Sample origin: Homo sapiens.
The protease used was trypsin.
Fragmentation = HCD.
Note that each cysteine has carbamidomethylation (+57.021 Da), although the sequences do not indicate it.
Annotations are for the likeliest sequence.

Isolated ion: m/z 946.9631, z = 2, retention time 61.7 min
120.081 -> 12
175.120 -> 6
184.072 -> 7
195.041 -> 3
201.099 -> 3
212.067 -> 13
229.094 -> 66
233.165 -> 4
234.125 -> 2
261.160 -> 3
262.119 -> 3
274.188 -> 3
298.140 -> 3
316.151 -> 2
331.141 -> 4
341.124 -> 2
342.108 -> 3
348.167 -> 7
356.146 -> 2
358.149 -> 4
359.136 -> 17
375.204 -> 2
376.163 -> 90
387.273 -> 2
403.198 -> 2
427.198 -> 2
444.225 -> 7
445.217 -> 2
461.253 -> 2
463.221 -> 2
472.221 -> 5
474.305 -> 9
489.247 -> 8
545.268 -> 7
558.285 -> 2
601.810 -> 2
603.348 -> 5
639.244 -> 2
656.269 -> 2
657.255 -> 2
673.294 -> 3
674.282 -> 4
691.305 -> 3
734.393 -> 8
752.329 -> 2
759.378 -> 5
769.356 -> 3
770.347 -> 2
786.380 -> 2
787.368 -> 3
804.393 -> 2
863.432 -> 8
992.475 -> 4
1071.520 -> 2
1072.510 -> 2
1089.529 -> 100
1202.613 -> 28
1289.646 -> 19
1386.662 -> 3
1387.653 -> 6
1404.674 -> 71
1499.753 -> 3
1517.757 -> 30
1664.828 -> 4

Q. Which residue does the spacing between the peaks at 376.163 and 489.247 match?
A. The step is 113.084; leucine or isoleucine (L/I) has residue mass 113.084 and matches it.

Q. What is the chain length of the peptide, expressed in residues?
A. 16 residues in total.

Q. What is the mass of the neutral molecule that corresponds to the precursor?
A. 1891.912 Da, i.e. (m/z − 1.00728) × 2.

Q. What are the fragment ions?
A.
120.081  F immonium
175.120  y1
201.099  a2
212.067  b2-NH3
229.094  b2
233.165  internal FL-CO
234.125  internal NF-CO
261.160  internal FL
262.119  internal NF
274.188  y2
298.140  internal LN(+0.98)S-H2O
316.151  internal LN(+0.98)S
348.167  a3
356.146  internal PEE
358.149  b3-H2O
359.136  b3-NH3
375.204  internal NFL
376.163  b3
387.273  y3
461.253  a4
463.221  internal FLN(+0.98)S
472.221  b4-NH3
474.305  y4
489.247  b4
545.268  y9++
601.810  y10++
603.348  y5
673.294  b6-H2O
674.282  b6-NH3
691.305  b6
734.393  y6
759.378  y13++
786.380  b7-H2O
787.368  b7-NH3
804.393  b7
863.432  y7
992.475  y8
1071.520  y9-H2O
1072.510  y9-NH3
1089.529  y9
1202.613  y10
1289.646  y11
1386.662  y12-H2O
1387.653  y12-NH3
1404.674  y12
1499.753  y13-H2O
1517.757  y13
1664.828  y14

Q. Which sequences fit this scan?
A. NNFLN(+0.98)SLPEEMESLVR
Certainty: confident, 99%
Other contenders: none

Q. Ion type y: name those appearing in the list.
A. y1, y2, y3, y4, y5, y6, y7, y8, y9, y10, y11, y12, y13 and y14.